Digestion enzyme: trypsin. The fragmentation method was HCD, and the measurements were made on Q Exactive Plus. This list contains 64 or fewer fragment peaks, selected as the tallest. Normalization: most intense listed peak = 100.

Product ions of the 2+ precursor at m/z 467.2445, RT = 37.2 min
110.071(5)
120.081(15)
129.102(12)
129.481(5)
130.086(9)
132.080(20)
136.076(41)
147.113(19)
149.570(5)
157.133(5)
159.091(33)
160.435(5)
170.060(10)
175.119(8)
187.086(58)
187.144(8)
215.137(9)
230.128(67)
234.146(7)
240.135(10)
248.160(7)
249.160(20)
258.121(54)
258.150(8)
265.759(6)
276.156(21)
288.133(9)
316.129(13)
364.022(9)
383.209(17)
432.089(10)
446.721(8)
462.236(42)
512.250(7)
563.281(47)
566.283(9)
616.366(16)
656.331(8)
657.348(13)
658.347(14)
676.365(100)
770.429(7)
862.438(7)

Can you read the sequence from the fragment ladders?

The precursor has m/z 467.2445 and charge 2+, which gives a neutral mass of 932.474 Da.

The y-ion series, read from the C-terminus, with a start of 19.018 (water plus a proton):
y1 147.113: +128.095 = K
y2 276.156: +129.043 = E
y3 462.236: +186.080 = W
y4 563.281: +101.045 = T
y5 676.365: +113.084 = L/I
y6 862.438: +186.073 = W
From the final y ion to the full peptide (MH+): 71.04 = A

Result: AWLTWEK, 932.476 Da (calculated). Note that the steps do not separate L from I.

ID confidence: firm
Peak labels: y1-H2O (129.102), y1-NH3 (130.086), y1 (147.113), Imm-W (159.091), LT-CO internal (187.144), LT internal (215.137), a2 (230.128), b2 (258.121), y2 (276.156), TW internal (288.133), WE internal (316.129), y3 (462.236), y4 (563.281), y5 (676.365), y6 (862.438)